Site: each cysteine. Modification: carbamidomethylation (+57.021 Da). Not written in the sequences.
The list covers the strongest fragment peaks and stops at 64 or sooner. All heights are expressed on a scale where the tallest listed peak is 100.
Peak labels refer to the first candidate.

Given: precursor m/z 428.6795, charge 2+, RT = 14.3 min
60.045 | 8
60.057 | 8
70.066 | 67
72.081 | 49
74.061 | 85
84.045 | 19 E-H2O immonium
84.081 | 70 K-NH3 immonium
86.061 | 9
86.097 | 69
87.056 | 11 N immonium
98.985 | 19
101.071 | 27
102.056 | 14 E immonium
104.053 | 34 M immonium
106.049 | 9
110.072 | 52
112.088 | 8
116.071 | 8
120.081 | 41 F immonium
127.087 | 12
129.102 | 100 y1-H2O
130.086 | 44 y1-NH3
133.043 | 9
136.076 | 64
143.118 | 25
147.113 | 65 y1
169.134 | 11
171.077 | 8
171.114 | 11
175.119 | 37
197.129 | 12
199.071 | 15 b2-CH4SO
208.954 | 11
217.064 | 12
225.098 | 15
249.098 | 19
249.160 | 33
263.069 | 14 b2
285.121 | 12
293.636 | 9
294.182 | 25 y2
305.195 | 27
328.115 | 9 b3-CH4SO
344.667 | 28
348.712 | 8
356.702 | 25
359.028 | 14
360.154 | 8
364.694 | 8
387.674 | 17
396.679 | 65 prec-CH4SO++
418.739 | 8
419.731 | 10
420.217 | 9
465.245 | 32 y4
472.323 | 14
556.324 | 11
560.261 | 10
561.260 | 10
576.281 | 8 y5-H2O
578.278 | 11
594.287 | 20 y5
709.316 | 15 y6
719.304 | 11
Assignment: M[Oxidation]DEGNFK
Match probability: 99%
Chemical formula: C35H53N9O14S | Monoisotopic mass: 855.3433 Da | Error: +1.4 ppm | Explained intensity: 39% | Cleavages seen: 5 of 6 | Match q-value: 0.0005 | Taxon: Mus musculus | Order not fixed by the main ion series: G4-N5

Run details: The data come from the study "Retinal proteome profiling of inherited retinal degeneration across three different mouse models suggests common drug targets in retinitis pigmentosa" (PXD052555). Origin (species): Mus musculus. Conditions of this sample: material: retina; genotype: Pde6b rd10 homozygous; health: retinitis pigmentosa model; time: postnatal day 38; setting: dark rearing to postnatal day 28, then cyclic light rearing for 9 days; sex: male. Protein digestion was performed with trypsin. Instrument: Q Exactive (fragmentation by HCD).